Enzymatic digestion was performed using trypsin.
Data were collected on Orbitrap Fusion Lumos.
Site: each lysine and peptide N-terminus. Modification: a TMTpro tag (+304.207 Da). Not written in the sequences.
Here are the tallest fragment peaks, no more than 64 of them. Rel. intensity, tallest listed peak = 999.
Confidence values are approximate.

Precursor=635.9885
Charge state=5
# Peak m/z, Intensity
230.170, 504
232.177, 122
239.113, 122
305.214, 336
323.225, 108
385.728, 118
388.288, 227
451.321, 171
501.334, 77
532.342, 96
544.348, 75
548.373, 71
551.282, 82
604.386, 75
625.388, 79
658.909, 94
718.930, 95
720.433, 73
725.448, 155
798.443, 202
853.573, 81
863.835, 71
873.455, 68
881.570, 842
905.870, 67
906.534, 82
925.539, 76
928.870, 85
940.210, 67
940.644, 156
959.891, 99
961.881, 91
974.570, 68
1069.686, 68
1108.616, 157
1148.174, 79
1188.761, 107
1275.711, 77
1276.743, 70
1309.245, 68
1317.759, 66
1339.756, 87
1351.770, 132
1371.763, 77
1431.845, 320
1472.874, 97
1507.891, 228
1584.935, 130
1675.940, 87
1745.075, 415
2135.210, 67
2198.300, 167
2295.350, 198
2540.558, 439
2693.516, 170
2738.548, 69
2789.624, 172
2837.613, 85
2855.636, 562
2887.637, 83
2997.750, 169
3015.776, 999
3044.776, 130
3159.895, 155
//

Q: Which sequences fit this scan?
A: SGKPPLQN(+0.98)NEKEGKK - 90%; else SGKPPLQNN(+0.98)EKEGKK - 5%
Same sequence; the site is what is uncertain.

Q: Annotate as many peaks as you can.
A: 881.570 [b3] | 1745.075 [y7] | 305.214 [cleaved tag] | 1431.845 [b8] | 2295.350 [y12] | 451.321 [y1] | 2198.300 [y11] | 940.644 [y3] | 1188.761 [b6] | 658.909 [b7^2] | 551.282 [PPLQN(+0.98) internal] | 853.573 [a3] | 1148.174 [y12^2] | 501.334 [y5^3] | 544.348 [y6^3] | 1069.686 [y4]

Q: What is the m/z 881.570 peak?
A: The ion at m/z 881.570 is b3, corresponding to the first 3 residues (SGK), charge 1+.

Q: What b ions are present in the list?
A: b3, b6, b7 and b8.

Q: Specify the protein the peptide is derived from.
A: ATP-binding cassette sub-family D member 3 (Abcd3, P55096), residues 40 to 54.

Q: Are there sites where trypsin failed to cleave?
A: Cleavage did not occur after K11 and K14; the total is 2.